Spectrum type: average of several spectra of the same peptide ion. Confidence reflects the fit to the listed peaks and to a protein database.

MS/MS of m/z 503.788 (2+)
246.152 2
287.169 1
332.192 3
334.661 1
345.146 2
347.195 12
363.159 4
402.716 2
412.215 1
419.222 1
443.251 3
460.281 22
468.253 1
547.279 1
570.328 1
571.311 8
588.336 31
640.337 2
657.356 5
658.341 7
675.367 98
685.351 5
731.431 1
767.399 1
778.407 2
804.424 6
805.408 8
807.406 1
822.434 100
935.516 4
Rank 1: ALFSQITAR
Probability correct: 99%
Other candidates: none close
Mods: none
Formula: C45H75N13O13
Monoisotopic mass: 1005.5607 Da
Share of listed intensity explained: 95%
Bonds covered: 7 of 8
Stretches of unproven order: A8-R9
Peak labels:
y7	822.434
y6	675.367
y5	588.336
y4	460.281
y3	347.195
y5-NH3	571.311
y7-NH3	805.408
y6-NH3	658.341
y7-H2O	804.424
y6-H2O	657.356
y8	935.516
int(FSQ)	363.159
b3	332.192
y4-NH3	443.251
int(FSQ-H2O)	345.146
y2	246.152
y7-H2O 2+	402.716
b4	419.222
y5-H2O	570.328
b5	547.279

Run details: Source organism: Zea mays. Frag. method: CID.